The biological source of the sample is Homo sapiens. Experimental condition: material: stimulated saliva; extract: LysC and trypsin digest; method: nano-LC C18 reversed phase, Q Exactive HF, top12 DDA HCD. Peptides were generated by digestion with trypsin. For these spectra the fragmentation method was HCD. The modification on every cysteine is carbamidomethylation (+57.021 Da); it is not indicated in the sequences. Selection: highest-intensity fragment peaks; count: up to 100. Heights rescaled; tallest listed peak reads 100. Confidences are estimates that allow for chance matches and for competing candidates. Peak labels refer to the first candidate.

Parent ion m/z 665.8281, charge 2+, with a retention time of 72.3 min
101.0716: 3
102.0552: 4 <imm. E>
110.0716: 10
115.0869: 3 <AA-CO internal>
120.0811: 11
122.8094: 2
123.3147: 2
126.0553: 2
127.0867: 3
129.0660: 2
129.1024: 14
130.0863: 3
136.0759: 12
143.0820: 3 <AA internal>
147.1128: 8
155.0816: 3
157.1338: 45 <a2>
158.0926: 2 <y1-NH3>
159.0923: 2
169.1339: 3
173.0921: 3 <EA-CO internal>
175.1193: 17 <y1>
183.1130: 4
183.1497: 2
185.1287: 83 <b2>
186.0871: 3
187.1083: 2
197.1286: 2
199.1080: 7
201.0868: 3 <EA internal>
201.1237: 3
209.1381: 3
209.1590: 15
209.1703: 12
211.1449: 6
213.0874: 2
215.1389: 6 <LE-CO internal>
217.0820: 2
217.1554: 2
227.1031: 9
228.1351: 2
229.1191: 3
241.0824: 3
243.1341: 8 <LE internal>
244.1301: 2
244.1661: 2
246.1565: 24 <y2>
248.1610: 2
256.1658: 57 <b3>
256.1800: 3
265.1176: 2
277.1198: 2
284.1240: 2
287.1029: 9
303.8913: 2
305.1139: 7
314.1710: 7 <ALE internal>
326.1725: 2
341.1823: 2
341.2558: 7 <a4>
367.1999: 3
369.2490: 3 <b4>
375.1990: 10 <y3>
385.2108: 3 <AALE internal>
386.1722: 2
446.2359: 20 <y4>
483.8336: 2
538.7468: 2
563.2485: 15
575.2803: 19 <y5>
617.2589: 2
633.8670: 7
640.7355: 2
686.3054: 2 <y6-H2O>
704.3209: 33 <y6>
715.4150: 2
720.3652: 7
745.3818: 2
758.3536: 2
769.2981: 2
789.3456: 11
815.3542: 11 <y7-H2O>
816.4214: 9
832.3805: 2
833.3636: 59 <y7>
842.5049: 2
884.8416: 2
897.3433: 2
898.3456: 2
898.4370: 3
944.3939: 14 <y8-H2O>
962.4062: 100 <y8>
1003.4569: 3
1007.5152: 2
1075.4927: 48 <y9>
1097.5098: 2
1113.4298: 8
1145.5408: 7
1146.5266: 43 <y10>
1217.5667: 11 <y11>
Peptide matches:
* LAALEQ[Deamidated]EEAEAR: 99%
Modified residues: deamidation on Q6; Calculated monoisotopic mass: 1329.6412 Da; Precursor error: +0.3 ppm; Matched intensity: 68%; Source protein: Periplakin (PPL, O60437); Order taken from the database: none